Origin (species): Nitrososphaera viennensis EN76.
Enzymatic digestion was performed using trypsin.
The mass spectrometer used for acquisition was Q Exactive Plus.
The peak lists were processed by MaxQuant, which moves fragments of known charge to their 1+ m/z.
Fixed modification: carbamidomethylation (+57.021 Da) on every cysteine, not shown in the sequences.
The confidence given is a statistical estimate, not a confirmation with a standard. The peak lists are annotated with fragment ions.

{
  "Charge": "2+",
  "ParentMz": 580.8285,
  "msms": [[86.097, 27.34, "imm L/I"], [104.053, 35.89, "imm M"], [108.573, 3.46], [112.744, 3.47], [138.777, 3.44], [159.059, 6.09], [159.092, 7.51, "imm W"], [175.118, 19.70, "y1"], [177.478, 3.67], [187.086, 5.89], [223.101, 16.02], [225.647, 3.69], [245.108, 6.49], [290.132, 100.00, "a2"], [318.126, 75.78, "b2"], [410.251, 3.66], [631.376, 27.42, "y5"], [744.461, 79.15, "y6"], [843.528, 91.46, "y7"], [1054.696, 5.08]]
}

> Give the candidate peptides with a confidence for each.
1. MWVLTLLER, 99%

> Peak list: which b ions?
b2.

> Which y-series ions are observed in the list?
y1, y5, y6 and y7.

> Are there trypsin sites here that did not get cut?
None.